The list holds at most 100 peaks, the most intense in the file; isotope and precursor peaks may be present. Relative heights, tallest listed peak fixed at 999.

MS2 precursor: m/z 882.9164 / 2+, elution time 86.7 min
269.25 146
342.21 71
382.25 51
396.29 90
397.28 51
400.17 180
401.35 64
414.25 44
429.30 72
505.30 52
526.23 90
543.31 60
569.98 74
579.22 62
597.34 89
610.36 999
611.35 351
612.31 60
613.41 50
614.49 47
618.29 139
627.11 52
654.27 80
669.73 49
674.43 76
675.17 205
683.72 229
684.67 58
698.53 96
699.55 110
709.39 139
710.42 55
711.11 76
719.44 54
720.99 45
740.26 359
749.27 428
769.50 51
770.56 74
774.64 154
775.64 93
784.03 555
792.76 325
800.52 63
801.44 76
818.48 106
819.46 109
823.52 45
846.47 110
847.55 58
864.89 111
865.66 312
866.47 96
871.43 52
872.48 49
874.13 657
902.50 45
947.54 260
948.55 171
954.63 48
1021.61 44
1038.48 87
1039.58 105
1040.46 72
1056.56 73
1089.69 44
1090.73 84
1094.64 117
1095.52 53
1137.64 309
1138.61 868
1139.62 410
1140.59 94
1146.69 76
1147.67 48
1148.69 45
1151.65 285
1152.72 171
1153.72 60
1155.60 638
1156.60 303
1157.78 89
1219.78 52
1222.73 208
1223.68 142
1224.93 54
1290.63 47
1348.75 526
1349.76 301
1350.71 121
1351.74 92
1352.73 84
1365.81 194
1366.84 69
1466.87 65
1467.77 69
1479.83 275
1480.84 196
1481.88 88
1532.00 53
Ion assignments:
ion	m/z
y5	610.36
b11-NH3	1138.61
prec-H2O++	874.13
b11	1155.60
b13-NH3	1348.75
b14++	749.27
b11-NH3 iso1	1139.62
y5 iso1	611.35
b15++	792.76
b11-H2O	1137.64
b11 iso1	1156.60
b13-NH3 iso1	1349.76
y10	1151.65
b14-NH3	1479.83
y8	947.54
y11	1222.73
b14-NH3 iso1	1480.84
b13	1365.81
y3	400.17
y8 iso1	948.55
y10 iso1	1152.72
y2	269.25
y11 iso1	1223.68
y6	709.39
y9	1094.64
y7	846.47
b8	818.48
b10-NH3	1039.58
y12	1351.74
b4-H2O	396.29
b5-NH3	526.23
b6-NH3	597.34
b10-H2O	1038.48
y12 iso1	1352.73
b7-NH3	654.27
b8-NH3	801.44
b10	1056.56
b10-NH3 iso1	1040.46
b13 iso1	1366.84
y13 iso1	1467.77
y13	1466.87
y3 iso1	401.35
b8-H2O	800.52
b5	543.31
y7 iso1	847.55
y6 iso1	710.42
y9 iso1	1095.52
y3-H2O	382.25
b9-NH3	902.50
b4	414.25
Peptide matches:
1) QGLDEAGFTHVPIMSY, probability 99%
Modifications: none
Molecular formula: C79H117N19O25S
Protein: Delta-aminolevulinic acid dehydratase (HNR31_000434, A0A7V9Z437)
Position in protein: 178-193
Taxon: Thermaerobacillus caldiproteolyticus

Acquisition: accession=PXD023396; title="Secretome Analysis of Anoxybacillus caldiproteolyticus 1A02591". The sample is from Thermaerobacillus caldiproteolyticus. Secreted proteases of a thermophilic deep-sea hydrothermal vent bacterium were surveyed to understand its role in organic nitrogen degradation. The strain was grown in casein medium and the culture supernatant proteome was analysed in a single run. Culture supernatant after 12 h at 55°C in casein medium; proteins precipitated with TCA/acetone, denatured in guanidine-HCl, reduced, alkylated, trypsin digested, ZipTip C18 desalted; LC-MS/MS on LTQ Orbitrap Elite. Sample conditions: strain: 1A02591; material: culture supernatant (secretome); medium: casein medium (0.3% casein, 0.2% yeast extract, artificial seawater, pH 7.5); time: 12 h growth at 55°C; extract: TCA/acetone precipitated proteins, trypsin digest; genome: JAEILW000000000. Digestion enzyme: trypsin. Peptides were fragmented with CID and the spectra were recorded on LTQ Orbitrap Elite. Fragments were measured at unit resolution, so match them within 0.5 m/z.